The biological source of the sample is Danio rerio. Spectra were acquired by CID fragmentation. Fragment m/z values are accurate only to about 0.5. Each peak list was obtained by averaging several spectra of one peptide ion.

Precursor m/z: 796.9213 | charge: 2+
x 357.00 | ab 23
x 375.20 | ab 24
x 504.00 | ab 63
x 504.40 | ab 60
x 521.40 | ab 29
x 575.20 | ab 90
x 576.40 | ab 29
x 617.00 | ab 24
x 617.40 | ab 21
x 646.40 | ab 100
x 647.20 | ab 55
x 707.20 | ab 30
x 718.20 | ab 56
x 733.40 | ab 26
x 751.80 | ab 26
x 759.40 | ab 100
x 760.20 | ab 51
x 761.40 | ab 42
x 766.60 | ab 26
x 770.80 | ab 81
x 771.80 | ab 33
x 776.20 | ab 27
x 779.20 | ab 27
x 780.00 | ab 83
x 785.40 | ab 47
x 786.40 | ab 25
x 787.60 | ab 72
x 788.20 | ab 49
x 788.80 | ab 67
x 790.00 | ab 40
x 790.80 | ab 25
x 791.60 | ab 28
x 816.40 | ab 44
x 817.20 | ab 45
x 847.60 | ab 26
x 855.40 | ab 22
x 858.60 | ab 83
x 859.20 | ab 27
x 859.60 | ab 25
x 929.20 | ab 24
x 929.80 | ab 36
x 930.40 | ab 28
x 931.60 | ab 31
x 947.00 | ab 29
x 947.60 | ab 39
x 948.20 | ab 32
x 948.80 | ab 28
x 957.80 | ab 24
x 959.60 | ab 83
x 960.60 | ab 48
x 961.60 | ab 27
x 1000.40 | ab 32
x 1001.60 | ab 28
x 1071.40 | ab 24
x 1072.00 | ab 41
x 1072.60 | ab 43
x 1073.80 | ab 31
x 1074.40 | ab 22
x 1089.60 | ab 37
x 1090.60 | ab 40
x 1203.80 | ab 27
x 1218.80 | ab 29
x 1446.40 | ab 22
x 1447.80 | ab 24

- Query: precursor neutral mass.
  Mass (neutral) 1591.828 Da, computed as (m/z − 1.00728) × 2.

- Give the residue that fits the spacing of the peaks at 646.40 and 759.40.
  Gap 113.00: leucine or isoleucine (L/I), residue mass 113.08.

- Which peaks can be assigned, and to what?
  y_3 +EVK: 375.20
y_4 +E: 504.40
y_5 +A: 575.20
y_6 +A: 646.40
y_7 +L: 759.40
y_8 +V: 858.60
y_9 +T: 959.60
y_10 +L: 1072.60
y_11 +M: 1203.80
b_5: 521.40
b_9: 947.60
b_11 +AA: 1089.60
b_12 +E: 1218.80
y_13-NH3: 1447.80
b_6-NH3: 617.40
b_9-NH3: 930.40
precursor-H2O^2+: 788.20
y_9 isotope: 960.60

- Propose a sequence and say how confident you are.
  1. AGFNMLTVLAAEEVK - 99%

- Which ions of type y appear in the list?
  y3, y4, y5, y6, y7, y8, y9, y10 and y11.